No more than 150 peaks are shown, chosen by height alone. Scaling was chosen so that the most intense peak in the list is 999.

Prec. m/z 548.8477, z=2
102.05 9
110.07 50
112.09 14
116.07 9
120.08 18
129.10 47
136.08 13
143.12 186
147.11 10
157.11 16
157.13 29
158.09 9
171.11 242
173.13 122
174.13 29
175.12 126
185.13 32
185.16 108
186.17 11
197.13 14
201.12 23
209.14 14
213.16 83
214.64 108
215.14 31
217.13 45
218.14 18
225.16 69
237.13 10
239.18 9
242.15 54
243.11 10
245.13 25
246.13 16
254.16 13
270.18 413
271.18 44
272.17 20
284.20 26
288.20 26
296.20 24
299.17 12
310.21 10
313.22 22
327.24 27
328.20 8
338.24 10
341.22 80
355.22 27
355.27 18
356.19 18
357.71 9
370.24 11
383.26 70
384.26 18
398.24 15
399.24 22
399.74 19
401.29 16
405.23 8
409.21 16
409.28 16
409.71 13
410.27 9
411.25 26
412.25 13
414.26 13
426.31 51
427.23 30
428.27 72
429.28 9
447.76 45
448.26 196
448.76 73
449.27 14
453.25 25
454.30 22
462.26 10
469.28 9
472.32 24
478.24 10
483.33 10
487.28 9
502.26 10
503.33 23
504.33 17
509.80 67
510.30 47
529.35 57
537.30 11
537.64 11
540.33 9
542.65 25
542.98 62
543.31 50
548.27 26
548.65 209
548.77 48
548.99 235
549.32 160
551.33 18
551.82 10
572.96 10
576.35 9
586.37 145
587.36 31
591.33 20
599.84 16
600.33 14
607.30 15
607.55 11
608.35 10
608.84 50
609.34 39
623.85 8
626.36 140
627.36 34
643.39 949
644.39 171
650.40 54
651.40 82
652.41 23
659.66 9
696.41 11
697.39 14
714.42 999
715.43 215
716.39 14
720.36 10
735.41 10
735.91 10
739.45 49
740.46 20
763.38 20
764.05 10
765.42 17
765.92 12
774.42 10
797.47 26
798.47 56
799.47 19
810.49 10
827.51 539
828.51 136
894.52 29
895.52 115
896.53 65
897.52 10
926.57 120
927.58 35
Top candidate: GIVLAGGGALLR [99%]
Calculated mass: 1095.6764 Da; Precursor error: +4.0 ppm; Bond coverage: 10 of 11; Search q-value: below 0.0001; From protein: Cell shape-determining protein MreB (mreB, B2UP08); Measured neutral mass: 1095.681 Da; Residues the ladder does not order: G1-I2
Assignments: {"112.09": "imm R-NH3", "143.12": "a2", "157.11": "y1-H2O", "157.13": "internal LA-CO", "158.09": "y1-NH3", "171.11": "b2", "175.12": "y1", "185.13": "internal LA", "185.16": "internal IV-CO", "186.17": "internal IV-CO iso1", "213.16": "internal IV", "242.15": "internal LAG", "243.11": "internal AGGG", "270.18": "b3", "271.18": "b3 iso1", "284.20": "internal VLA", "288.20": "y2", "299.17": "internal LAGG", "341.22": "internal VLAG", "355.27": "a4", "357.71": "y8^2", "383.26": "b4", "384.26": "y3-NH3", "401.29": "y3", "414.26": "y9^2", "426.31": "a5", "454.30": "b5", "472.32": "y4", "529.35": "y5", "540.33": "p-NH3^2", "586.37": "y6", "626.36": "y7-NH3", "627.36": "y7-NH3 iso1", "643.39": "y7", "644.39": "y7 iso1", "696.41": "b9", "697.39": "y8-NH3", "714.42": "y8", "715.43": "y8 iso1", "827.51": "y9", "828.51": "y9 iso1", "926.57": "y10", "927.58": "y10 iso1"}

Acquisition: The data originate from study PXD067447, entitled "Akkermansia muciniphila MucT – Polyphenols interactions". The biological source of the sample is Akkermansia muciniphila ATCC BAA-835. The proteins were cleaved with trypsin. The spectra come from Orbitrap Exploris 480, and fragmentation was by HCD.